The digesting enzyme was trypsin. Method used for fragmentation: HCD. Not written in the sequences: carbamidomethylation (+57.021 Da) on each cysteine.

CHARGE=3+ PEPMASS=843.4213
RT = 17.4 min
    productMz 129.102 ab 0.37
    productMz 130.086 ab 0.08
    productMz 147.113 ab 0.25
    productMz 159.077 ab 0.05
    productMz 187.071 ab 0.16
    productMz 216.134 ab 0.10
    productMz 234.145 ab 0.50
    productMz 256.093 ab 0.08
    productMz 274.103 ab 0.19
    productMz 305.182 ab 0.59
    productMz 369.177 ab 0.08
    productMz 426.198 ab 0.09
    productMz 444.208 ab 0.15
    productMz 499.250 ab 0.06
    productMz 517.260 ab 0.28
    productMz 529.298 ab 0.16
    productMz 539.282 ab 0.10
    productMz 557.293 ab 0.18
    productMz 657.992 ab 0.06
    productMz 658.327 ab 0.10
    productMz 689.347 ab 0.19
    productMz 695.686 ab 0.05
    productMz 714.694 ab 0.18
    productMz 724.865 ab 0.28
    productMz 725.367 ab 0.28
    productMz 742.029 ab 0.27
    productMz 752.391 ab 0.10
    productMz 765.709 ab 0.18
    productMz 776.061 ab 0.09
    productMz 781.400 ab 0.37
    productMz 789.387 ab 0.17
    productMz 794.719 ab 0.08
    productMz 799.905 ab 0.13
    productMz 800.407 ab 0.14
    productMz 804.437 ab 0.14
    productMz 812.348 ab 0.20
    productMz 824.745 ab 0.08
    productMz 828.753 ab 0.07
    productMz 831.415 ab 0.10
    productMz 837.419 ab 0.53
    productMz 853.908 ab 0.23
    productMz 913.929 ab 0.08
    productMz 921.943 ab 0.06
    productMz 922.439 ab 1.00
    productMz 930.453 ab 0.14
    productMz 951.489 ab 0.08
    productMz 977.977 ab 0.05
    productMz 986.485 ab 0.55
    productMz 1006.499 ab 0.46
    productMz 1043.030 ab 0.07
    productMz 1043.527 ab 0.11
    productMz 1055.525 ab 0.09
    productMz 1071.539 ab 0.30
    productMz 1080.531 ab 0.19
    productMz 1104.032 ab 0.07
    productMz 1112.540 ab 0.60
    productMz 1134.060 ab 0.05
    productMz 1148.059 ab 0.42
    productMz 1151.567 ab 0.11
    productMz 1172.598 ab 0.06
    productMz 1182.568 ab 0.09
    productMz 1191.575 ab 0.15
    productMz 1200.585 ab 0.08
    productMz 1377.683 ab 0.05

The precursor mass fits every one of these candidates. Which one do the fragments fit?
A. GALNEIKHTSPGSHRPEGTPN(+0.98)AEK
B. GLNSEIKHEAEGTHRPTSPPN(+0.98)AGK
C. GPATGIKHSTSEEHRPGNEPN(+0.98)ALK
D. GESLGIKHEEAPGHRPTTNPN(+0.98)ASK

Answer: D, GESLGIKHEEAPGHRPTTNPN(+0.98)ASK.

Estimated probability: 99%
Marked peaks: 129.102 (y1-H2O), 130.086 (y1-NH3), 147.113 (y1), 159.077 (a2), 187.071 (b2), 216.134 (y2-H2O), 234.145 (y2), 256.093 (b3-H2O), 274.103 (b3), 305.182 (y3), 369.177 (b4-H2O), 426.198 (b5-H2O), 444.208 (b5), 499.250 (y5-H2O), 517.260 (y5), 529.298 (a6), 539.282 (b6-H2O), 557.293 (b6), 689.347 (y13++), 724.865 (y14++), 725.367 (y14++ iso1), 752.391 (y21+++), 781.400 (y22+++), 789.387 (y15++), 799.905 (b15++), 800.407 (b15++ iso1), 804.437 (b8-H2O), 837.419 (precursor-H2O+++), 853.908 (y16++), 913.929 (y17-NH3++), 922.439 (y17++), 930.453 (y9), 951.489 (b9), 977.977 (y18-NH3++), 986.485 (y18++), 1006.499 (b19++), 1043.030 (y19++), 1043.527 (y19++ iso1), 1071.539 (y20++), 1080.531 (b10), 1104.032 (b21-NH3++), 1112.540 (b21++), 1148.059 (b22++), 1151.567 (b11), 1182.568 (b23-H2O++), 1191.575 (b23++), 1377.683 (y13)